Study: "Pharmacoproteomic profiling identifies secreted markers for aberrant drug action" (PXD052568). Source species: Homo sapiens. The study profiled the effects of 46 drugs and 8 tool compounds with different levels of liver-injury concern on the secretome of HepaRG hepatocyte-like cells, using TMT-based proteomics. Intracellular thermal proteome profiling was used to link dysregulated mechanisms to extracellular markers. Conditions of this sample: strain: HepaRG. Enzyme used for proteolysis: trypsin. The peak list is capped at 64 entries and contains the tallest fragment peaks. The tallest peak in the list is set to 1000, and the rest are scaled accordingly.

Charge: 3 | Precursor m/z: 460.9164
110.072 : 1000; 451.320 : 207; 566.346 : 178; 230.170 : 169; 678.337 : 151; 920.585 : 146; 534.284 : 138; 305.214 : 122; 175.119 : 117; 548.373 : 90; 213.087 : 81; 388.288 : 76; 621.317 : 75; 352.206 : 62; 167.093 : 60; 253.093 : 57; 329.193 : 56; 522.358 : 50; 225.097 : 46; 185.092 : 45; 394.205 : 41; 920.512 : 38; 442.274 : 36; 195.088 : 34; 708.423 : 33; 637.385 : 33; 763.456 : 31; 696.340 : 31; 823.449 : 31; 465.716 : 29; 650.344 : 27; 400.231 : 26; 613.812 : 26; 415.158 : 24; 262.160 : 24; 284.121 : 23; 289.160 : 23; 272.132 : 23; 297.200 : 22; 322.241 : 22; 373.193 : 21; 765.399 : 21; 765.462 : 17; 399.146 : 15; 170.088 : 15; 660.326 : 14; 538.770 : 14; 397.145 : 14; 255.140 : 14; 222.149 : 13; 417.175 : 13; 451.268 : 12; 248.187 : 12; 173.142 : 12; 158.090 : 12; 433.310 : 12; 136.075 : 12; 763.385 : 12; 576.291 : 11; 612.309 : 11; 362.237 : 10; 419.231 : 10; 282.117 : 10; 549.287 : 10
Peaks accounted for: [(110.07, "Imm-H"), (167.09, "internal GH-CO"), (195.09, "internal GH"), (225.10, "internal HD-CO"), (253.09, "internal HD"), (282.12, "internal SGH"), (305.21, "cleaved tag"), (352.21, "y3^2+"), (362.24, "b1"), (397.15, "internal DSGH"), (433.31, "y1-H2O"), (451.32, "y1"), (465.72, "b7^2+"), (534.28, "b3"), (566.35, "y2"), (621.32, "b4"), (650.34, "a5"), (660.33, "b5-H2O"), (678.34, "b5")]
Ranked matches:
#1 [+304.2071]-GGDSGHDK[+304.2071] (99%)
PTMs: a TMTpro tag on the N-terminus and a TMTpro tag on K8; Elemental formula: C45[13C]14H95N13[15N]4O20; Theoretical neutral mass: 1379.7290 Da; Explained intensity: 59%; Cleavages seen: 6 of 7; Protein's organism: Homo sapiens; Order taken from the database: G2-D3